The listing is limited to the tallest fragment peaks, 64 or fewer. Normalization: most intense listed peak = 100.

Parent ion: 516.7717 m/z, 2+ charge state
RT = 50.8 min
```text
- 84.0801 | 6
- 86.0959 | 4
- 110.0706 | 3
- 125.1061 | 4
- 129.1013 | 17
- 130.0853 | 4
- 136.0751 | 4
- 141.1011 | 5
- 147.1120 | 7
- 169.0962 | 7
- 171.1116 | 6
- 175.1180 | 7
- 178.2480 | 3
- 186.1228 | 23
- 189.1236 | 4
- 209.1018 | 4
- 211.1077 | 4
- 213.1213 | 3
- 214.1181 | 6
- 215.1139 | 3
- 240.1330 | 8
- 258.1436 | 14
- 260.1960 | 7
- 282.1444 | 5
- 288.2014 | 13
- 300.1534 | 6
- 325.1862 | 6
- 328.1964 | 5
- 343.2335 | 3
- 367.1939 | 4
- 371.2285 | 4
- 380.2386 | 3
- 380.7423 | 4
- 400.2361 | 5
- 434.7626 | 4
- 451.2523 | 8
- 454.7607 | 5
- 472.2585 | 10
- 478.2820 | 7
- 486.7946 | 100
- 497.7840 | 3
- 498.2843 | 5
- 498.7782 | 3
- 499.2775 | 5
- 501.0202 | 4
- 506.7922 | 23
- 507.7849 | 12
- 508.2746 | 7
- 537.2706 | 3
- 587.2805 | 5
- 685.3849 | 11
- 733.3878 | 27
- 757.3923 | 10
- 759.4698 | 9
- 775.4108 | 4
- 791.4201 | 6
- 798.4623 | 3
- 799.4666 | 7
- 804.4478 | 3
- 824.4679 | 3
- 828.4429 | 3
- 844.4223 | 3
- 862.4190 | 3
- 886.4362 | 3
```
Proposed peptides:
- K[+42.0106]EPVQFDK 0.60
- [+42.0106]-KEPVQFDK 0.25
The fragments leave the site open.
Observed mass: 1031.529 Da
Explained peaks (top candidate): 84.0801 (immonium K-NH3), 129.1013 (y1-H2O), 130.0853 (y1-NH3), 147.1120 (y1), 240.1330 (b4-NH3++), 282.1444 (b2-H2O), 300.1534 (b2), 367.1939 (y6++), 537.2706 (y4), 733.3878 (y6), 844.4223 (y7-H2O), 862.4190 (y7), 886.4362 (b7)

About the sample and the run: Recorded for this sample: organism: Saccharomyces cerevisiae. The digesting enzyme was trypsin. Fragmentation was done with HCD.